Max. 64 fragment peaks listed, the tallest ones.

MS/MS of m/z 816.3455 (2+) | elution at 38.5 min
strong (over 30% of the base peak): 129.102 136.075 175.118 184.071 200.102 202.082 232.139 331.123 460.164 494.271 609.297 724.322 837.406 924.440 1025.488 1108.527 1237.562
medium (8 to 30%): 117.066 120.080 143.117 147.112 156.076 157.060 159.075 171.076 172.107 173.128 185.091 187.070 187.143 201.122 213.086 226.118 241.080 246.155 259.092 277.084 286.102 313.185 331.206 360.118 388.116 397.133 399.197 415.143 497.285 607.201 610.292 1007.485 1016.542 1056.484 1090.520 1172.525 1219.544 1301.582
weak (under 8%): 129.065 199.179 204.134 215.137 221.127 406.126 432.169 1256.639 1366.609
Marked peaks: 175.118 is y1 +R, 232.139 is y2 +G, 331.206 is y3 +V, 494.271 is y4 +Y, 609.297 is y5 +D, 724.322 is y6 +D, 837.406 is y7 +L, 924.440 is y8 +S, 1025.488 is y9 +T, 1172.525 is y10 +M(ox), 202.082 is b2 +(cam)-SG, 331.123 is b3 +E, 460.164 is b4 +E, 607.201 is b5 +M(ox), 1007.485 is y9-H2O, 1108.527 is y10-CH4SO, 1237.562 is y11-CH4SO, 1366.609 is y12-CH4SO, 184.071 is b2-H2O, 117.066 is a1, 432.169 is a4, 159.075 is internal GE-CO, 173.128 is internal SL-CO, 187.070 is internal GE, 201.122 is internal SL, 241.080 is internal EE-H2O, 259.092 is internal EE, 277.084 is internal EM(ox), 388.116 is internal EEM(ox)-H2O, 406.126 is internal EEM(ox), 136.075 is imm Y
Suggested sequence: (cam)-SGEEM(ox)TSLDDYVGR (0.75) or something else (0.25)

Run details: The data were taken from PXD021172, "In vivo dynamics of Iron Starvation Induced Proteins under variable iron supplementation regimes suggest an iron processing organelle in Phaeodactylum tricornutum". Organism of origin: Phaeodactylum tricornutum. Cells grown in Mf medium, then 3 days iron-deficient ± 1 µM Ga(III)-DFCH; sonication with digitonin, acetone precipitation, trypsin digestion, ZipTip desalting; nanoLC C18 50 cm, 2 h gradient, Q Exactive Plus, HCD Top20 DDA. Conditions of this sample: material: cells. Protein digestion was performed with trypsin. Mass spectrometer used: Q Exactive Plus.